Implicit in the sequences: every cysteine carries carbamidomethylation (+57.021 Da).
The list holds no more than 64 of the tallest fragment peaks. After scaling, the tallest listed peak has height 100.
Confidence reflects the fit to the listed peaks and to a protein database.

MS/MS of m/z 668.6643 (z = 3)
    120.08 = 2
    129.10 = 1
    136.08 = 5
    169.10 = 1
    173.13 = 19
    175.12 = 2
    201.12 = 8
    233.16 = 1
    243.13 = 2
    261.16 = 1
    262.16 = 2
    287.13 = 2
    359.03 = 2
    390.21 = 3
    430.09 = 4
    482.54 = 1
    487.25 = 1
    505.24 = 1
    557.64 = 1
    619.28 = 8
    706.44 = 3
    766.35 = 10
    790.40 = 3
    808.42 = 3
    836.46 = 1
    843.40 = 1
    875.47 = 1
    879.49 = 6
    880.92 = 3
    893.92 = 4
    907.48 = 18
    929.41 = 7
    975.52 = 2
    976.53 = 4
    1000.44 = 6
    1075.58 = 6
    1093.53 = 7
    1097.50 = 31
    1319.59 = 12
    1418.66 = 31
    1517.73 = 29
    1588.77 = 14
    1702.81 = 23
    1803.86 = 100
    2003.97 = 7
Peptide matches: unassigned
Precursor neutral mass: 2002.971 Da

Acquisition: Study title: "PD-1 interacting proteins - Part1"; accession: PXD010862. The sample is from Mus musculus. Sample details: material: CD4+ effector T cells; extract: Strep-Tactin affinity purification of PD-1 complexes. The proteins had been digested by trypsin. Which instrument? Orbitrap Fusion Lumos. Fragment m/z values are singly charged equivalents where a charge could be assigned, and as recorded otherwise.